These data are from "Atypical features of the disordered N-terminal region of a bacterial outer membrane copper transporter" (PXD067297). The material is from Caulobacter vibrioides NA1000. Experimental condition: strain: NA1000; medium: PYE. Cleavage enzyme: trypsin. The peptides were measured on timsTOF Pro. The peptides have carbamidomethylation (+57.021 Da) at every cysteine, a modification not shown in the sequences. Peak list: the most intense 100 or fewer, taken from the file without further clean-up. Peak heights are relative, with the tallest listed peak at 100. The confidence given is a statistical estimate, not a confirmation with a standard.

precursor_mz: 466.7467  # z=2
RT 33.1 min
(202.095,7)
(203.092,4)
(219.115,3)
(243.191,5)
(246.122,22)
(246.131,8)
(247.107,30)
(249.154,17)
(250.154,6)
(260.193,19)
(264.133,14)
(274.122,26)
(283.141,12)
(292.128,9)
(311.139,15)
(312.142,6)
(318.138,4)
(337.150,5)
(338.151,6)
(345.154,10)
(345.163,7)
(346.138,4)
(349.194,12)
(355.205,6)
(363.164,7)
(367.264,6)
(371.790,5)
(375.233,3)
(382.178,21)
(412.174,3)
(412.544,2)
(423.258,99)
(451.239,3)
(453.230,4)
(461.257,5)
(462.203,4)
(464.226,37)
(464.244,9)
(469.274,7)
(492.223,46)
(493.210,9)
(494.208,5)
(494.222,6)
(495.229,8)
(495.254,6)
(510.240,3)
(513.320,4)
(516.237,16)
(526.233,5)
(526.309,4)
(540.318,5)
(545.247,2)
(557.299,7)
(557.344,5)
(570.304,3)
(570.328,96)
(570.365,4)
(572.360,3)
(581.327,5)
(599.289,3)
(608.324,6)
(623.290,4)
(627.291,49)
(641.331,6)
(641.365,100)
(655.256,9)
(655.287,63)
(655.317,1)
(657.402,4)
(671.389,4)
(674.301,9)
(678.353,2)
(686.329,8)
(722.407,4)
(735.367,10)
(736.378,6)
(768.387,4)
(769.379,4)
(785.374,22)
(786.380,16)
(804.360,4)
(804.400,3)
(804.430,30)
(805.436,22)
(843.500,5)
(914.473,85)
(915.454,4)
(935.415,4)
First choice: QYAFYLK (near certain, 98%)
PTMs: none
Calculated mass: 931.4804 Da
Explained intensity: 51%
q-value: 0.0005
From protein: Outer membrane protein assembly factor BamD (bamD, Q9A6U9)
Precursor neutral mass: 931.479 Da
Peptide ends: one end was not made by the enzyme
Peak labels: 260.193 y2, 423.258 y3, 570.328 y4, 641.365 y5, 804.430 y6, 292.128 b2, 363.164 b3, 510.240 b4, 274.122 b2-H2O, 345.154 b3-H2O, 346.138 b3-NH3, 492.223 b4-H2O, 493.210 b4-NH3, 655.287 b5-H2O, 768.387 b6-H2O, 264.133 a2, 283.141 int. FY-CO, 311.139 int. FY, 382.178 int. YAF, 312.142 int. FY iso1, 805.436 y6 iso1